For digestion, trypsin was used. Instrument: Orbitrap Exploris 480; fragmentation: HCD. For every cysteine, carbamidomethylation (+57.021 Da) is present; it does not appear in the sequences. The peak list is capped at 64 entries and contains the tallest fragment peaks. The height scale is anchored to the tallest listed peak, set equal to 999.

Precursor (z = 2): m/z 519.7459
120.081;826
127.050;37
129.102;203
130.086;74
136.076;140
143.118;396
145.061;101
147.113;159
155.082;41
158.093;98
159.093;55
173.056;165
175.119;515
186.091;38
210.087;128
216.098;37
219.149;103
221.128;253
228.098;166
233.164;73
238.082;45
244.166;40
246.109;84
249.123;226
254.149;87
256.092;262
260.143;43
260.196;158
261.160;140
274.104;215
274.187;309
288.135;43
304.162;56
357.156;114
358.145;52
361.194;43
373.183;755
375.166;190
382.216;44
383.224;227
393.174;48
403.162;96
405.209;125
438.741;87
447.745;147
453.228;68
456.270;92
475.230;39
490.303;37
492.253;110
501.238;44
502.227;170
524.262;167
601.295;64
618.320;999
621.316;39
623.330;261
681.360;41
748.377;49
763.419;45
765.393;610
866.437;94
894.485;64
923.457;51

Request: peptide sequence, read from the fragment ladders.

The precursor is at m/z 519.7459, its charge is 2+, and its neutral mass is 1037.477 Da.

From a start of water plus a proton (19.018), the y ions read from the C-terminal end:
y1 175.119: +156.101 = R
y2 304.162: +129.043 = E
y3 405.209: +101.047 = T
y5 618.320: +213.111 = possibly G + R, or N + V (order not shown)
y6 765.393: +147.073 = F
y7 866.437: +101.044 = T
y8 923.457: +57.020 = G
The last y ion falls 115.03 short of MH+, which corresponds to D

b ions, from the N-terminus, starting at a proton (1.007):
b2 173.056: +172.049 = possibly D + G (order not shown)
b3 274.104: +101.048 = T

What the steps support is DGTF{213.111}TER; they leave the rest open.

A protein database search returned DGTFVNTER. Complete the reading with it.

Gap 213.111 -> VN (213.111)
Total: 1037.478 Da calculated, 1037.477 Da from the precursor.

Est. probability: 0.99
Fragment assignments: immonium F (120.081) | a2 (145.061) | y1-NH3 (158.093) | b2 (173.056) | y1 (175.119) | internal-NT (216.098) | internal-TF-CO (221.128) | a3 (246.109) | internal-TF (249.123) | b3-H2O (256.092) | b3 (274.104) | y2 (304.162) | b4-H2O (403.162) | y3 (405.209) | y8-H2O^2+ (453.228) | y4-H2O (501.238) | b5-H2O (502.227) | y5-NH3 (601.295) | y5 (618.320) | y6 (765.393) | y7 (866.437) | y8 (923.457)